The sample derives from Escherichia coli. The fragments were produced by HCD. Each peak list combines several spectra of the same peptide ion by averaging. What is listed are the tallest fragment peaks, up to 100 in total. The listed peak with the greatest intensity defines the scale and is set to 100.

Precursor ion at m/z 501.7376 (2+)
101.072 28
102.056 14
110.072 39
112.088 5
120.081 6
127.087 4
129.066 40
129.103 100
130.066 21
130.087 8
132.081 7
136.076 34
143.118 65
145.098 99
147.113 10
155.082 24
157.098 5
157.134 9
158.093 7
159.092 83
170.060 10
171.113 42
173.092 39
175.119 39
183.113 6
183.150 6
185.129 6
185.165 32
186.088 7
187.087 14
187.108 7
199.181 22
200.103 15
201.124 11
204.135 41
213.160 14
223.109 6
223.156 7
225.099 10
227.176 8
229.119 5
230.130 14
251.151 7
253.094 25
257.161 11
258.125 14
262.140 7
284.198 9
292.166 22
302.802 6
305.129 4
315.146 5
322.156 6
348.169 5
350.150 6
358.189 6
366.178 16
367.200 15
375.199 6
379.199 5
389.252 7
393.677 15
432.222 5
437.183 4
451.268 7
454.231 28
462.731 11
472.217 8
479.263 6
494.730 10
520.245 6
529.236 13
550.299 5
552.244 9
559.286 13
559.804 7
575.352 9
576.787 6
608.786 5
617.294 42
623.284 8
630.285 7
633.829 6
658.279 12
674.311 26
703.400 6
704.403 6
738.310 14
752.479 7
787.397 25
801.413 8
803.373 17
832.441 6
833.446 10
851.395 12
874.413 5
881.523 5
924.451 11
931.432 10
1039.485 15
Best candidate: AGAWYSYKG
Reliability: confident
Modified residues: none
Calculated mass: 1001.4607 Da
From protein: Protein RecA (recA, P0A7G6)
Location: 288-296
Protein's organism: Escherichia coli
Order not fixed by the main ion series: K8-G9
Peaks accounted for: 101.072 a2, 129.066 b2, 136.076 Imm-Y, 159.092 Imm-W, 187.108 y2-NH3, 200.103 b3, 204.135 y2, 315.146 internal-GAW, 367.200 y3, 379.199 internal-SYK, 393.677 y6-NH3 2+, 437.183 internal-WYS, 454.231 y4, 617.294 y5, 803.373 y6, 874.413 y7, 931.432 y8